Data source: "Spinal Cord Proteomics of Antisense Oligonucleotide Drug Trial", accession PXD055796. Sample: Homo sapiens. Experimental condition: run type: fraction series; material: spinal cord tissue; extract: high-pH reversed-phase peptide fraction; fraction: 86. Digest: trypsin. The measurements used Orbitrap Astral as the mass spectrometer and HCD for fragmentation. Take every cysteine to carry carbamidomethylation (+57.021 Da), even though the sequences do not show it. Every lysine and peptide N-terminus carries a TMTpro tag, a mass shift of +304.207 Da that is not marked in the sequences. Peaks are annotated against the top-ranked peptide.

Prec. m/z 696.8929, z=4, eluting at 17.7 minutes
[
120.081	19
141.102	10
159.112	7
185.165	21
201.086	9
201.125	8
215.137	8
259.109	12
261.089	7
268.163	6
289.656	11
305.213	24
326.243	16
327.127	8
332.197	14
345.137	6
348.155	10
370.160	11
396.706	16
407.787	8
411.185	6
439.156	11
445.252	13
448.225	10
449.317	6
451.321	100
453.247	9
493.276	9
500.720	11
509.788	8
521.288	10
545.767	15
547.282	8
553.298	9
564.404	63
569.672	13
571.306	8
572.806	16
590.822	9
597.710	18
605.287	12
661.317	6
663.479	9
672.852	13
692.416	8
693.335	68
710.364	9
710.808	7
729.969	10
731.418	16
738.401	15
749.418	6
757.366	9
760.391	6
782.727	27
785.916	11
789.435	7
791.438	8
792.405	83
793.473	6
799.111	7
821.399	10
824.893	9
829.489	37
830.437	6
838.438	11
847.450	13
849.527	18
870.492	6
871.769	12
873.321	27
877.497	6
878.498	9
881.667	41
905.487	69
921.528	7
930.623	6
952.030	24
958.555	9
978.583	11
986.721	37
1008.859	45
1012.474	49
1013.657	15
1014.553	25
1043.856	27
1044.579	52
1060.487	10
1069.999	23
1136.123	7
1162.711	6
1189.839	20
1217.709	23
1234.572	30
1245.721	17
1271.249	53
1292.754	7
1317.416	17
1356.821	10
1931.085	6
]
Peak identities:
mz,ion
120.08,imm F
305.21,cleaved tag
326.24,int. VLL
332.20,int. IFA
345.14,int. SGAE
348.16,int. FAE
451.32,y1
521.29,b2
564.40,y2
663.48,y3
693.34,b4
792.41,b5
849.53,y5
877.50,a6
905.49,b6
1162.71,y8
1292.75,y9-NH3
Candidate: ESGDVLLSGAEIFAELGEVIK
How sure: highly likely, 90%
PTMs: only the fixed ones | Mass error: -1.0 ppm | Bonds covered: 9 of 20 | From protein: Ketimine reductase mu-crystallin (CRYM, Q14894) | Species: Homo sapiens | Precursor neutral mass: 2783.542 Da